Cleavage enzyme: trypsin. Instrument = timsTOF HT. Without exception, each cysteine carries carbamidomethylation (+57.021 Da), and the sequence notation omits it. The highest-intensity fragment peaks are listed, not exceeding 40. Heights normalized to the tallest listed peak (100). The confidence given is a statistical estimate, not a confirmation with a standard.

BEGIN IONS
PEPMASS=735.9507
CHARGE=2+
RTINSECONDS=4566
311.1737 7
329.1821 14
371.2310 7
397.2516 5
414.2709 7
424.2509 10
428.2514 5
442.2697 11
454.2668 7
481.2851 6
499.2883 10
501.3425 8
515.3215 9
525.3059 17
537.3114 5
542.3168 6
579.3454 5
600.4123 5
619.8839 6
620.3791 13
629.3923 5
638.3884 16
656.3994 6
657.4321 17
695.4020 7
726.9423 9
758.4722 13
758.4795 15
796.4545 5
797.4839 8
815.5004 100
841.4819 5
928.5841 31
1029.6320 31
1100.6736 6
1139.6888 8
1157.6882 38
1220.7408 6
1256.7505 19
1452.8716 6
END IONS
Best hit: TLVGATIGTGVLAVAK
Confidence in the match: 99%
Calculated monoisotopic mass: 1469.8817 Da; Explained intensity: 85%; Cleavage: one end was not made by the enzyme; Order not fixed by the main ion series: T1-L2, L12-K16
Interpreted peaks:
ion	m/z
y9	815.5004
y13	1157.6882
y10	928.5841
y11	1029.6320
y14	1256.7505
y7	657.4321
b6-H2O	525.3059
b7-H2O	638.3884
y8	758.4795
int(VGAT)	329.1821
y14-NH3++	620.3791
b5	442.2697
b5-H2O	424.2509
precursor-H2O++	726.9423
y11++	515.3215
y5	501.3425
y9-H2O	797.4839
y13-H2O	1139.6888
a5	414.2709
b4	371.2310
b8-H2O	695.4020
y12-NH3++	542.3168
y14-H2O++	619.8839
y12	1100.6736
b7	656.3994
y13++	579.3454
b9-H2O	796.4545
y6	600.4123